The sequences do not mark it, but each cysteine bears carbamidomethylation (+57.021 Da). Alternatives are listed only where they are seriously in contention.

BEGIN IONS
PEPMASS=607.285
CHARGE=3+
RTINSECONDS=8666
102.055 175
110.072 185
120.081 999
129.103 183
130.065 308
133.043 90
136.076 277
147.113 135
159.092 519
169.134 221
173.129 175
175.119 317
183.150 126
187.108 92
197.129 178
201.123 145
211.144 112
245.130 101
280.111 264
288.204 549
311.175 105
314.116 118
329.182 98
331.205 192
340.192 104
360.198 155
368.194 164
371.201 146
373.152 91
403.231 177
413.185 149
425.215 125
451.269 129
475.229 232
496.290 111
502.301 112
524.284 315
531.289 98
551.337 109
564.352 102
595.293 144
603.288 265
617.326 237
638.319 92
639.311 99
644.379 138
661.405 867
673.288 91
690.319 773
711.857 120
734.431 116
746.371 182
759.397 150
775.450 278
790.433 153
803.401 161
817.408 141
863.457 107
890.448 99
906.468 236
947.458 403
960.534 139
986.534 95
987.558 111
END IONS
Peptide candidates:
#1 WDAWNSLGSLSQDNAR [99%]
Formula: C78H114N24O27; Cleavages seen: 8 of 15; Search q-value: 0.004; Protein match: Enoyl-CoA delta isomerase 2 (ECI2, A0A8V0YAB8); Protein positions: 99-114; Observed mass: 1818.833 Da; Order taken from the database: W1-A3, W4-L7, G8-S9, N14-A15
Fragment ions: {"175.119": "y1", "360.198": "y3", "475.229": "y4", "603.288": "y5", "690.319": "y6", "803.401": "y7", "947.458": "y9", "373.152": "b3", "673.288": "y6-NH3", "311.175": "int. LSQ-H2O", "329.182": "int. LSQ", "159.092": "Imm-W"}

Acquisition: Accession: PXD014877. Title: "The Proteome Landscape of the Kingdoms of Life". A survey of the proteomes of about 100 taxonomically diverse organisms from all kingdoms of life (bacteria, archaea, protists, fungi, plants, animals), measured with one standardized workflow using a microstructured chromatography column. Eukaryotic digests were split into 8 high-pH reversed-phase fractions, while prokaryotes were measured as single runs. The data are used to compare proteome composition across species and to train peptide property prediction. Recorded for this sample: organism: Gallus gallus; fraction: high-pH fraction 7. Protein cleavage by trypsin. Spectra from Q Exactive, fragmentation method HCD.